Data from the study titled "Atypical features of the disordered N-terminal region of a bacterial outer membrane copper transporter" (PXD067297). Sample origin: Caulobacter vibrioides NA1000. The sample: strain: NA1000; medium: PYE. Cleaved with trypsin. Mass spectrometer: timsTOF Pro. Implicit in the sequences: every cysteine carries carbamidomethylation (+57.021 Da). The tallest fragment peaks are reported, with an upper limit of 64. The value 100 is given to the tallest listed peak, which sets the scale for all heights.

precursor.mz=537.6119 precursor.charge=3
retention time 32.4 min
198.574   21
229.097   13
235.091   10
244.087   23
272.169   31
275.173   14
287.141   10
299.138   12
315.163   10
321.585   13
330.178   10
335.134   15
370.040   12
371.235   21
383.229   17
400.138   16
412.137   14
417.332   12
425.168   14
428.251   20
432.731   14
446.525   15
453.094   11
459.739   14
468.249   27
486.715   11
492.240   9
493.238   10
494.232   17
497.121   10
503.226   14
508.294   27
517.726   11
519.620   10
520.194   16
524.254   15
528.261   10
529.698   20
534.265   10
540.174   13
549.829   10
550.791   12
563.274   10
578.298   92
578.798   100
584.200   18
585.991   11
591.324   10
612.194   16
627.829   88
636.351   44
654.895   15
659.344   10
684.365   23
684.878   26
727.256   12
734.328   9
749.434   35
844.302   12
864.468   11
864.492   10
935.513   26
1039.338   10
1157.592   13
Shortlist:
#1 AGDLVGYADLQHVPR: 99%
Modified residues: none
Elemental formula: C71H111N21O22
Matched intensity: 49%
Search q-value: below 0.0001
From protein: Glutathione S-transferase (CCNA_01376, A0A0H3C976)
Protein positions: 199-213
Taxon: Caulobacter vibrioides
Measured neutral mass: 1609.814 Da
Specificity: one end was not made by the enzyme
Residues the ladder does not order: A1-D3, G6-Y7, P14-R15
Peak identities: 244.09: b(3); 272.17: y(2); 371.24: y(3); 432.73: y(7)²⁺; 459.74: y(8)-NH3²⁺; 468.25: y(8)²⁺; 494.23: internal DLQH; 508.29: y(4); 578.30: y(10)²⁺; 578.80: y(10)²⁺ isotope; 627.83: y(11)²⁺; 636.35: y(5); 684.37: y(12)²⁺; 749.43: y(6); 864.47: y(7); 935.51: y(8)